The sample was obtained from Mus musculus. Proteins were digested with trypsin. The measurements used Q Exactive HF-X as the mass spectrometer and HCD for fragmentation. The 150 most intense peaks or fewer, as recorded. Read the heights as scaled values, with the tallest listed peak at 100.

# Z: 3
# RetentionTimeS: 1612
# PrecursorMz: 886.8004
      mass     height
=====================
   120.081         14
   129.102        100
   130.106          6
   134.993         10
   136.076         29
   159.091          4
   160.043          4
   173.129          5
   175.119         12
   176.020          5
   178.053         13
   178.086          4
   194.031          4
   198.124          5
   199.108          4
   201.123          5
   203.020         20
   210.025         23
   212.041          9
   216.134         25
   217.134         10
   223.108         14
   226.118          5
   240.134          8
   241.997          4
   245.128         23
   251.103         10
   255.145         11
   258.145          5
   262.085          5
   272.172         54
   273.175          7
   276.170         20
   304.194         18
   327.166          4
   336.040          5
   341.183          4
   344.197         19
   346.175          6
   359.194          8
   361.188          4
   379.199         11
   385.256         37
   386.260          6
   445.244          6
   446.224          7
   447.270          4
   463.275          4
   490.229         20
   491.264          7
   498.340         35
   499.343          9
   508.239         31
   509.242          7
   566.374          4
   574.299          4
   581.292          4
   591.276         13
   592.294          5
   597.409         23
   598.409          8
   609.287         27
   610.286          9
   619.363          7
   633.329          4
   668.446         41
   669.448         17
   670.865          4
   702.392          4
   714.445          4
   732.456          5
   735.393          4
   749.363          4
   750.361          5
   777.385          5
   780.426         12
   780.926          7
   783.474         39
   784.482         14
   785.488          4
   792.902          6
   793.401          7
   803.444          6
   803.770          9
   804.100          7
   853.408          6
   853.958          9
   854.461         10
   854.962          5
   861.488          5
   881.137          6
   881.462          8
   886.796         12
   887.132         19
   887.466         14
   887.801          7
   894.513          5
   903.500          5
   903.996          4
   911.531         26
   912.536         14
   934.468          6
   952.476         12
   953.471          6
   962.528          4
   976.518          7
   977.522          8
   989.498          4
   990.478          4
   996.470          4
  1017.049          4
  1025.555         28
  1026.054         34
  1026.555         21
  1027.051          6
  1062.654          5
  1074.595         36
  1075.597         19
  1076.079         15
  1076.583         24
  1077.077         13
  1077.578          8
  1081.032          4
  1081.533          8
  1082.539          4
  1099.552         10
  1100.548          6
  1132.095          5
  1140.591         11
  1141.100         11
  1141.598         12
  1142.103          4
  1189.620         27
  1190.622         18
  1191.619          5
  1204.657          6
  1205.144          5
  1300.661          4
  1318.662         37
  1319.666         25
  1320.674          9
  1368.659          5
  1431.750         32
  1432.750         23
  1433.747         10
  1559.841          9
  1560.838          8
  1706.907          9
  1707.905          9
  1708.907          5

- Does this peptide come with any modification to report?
  No modification to report.

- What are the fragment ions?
  120.081: imm(F)
136.076: imm(Y)
175.119: y1
198.124: int(SK-H2O)
199.108: int(TP)
216.134: int(SK)
217.134: int(PF-CO)
223.108: a2
240.134: int(KE-H2O)
245.128: int(PF)
251.103: b2
255.145: y2-NH3
258.145: int(KE)
272.172: y2
273.175: y2+i
276.170: int(FK)
341.183: int(KET-H2O)
344.197: int(PFV)
346.175: int(TPF)
359.194: int(KET)
361.188: b3-H2O
379.199: b3
385.256: y3
386.260: y3+i
445.244: int(TPFV)
446.224: int(SKET)
447.270: y8-H2O²⁺
490.229: b4-H2O
491.264: int(PFVF)
498.340: y4
499.343: y4+i
508.239: b4
509.242: b4+i
581.292: a5
591.276: b5-H2O
597.409: y5
598.409: y5+i
609.287: b5
610.286: b5+i
619.363: int(PFVFK)
668.446: y6
669.448: y6+i
670.865: b11²⁺
735.393: b12²⁺
780.426: y13²⁺
780.926: y13²⁺+i
783.474: y7
784.482: y7+i
785.488: y7+2i
792.902: b13²⁺
793.401: b13²⁺+i
853.408: b7
853.958: y14²⁺
854.461: y14²⁺+i
854.962: y14²⁺+2i
886.796: p³⁺
887.132: p³⁺+i
887.466: p³⁺+2i
887.801: p³⁺+3i
894.513: y8-NH3
903.500: y15²⁺
903.996: y15²⁺+i
911.531: y8
912.536: y8+i
934.468: b8-H2O
952.476: b8
953.471: b8+i
1017.049: y17-NH3²⁺
1025.555: y17²⁺
1026.054: y17²⁺+i
1026.555: y17²⁺+2i
1027.051: y17²⁺+3i
1074.595: y9
1075.597: y9+i
1076.079: y18²⁺
1076.583: y18²⁺+i
1077.077: y18²⁺+2i
1077.578: y18²⁺+3i
1081.032: b18²⁺
1081.533: b9-H2O
1082.539: b9-H2O+i
1099.552: b9
1100.548: b9+i
1132.095: y19-NH3²⁺
1140.591: y19²⁺
1141.100: y19²⁺+i
1141.598: y19²⁺+2i
1142.103: y19²⁺+3i
1189.620: y10
1190.622: y10+i
1191.619: y10+2i
1204.657: y20²⁺
1300.661: y11-H2O
1318.662: y11
1319.666: y11+i
1320.674: y11+2i
1431.750: y12
1432.750: y12+i
1433.747: y12+2i
1559.841: y13
1560.838: y13+i
1706.907: y14
1707.905: y14+i
1708.907: y14+2i

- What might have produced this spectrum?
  {"YSKETPFVFKLEDYQDAVIIPR": "99%"}

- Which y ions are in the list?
  y1, y2, y3, y4, y5, y6, y7, y8, y9, y10, y11, y12, y13, y14, y15, y17, y18, y19 and y20.

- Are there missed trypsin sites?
  2: after K3 and K10.

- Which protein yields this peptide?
  Endoribonuclease Dicer (Dicer1, Q8R418), residues 914 to 935.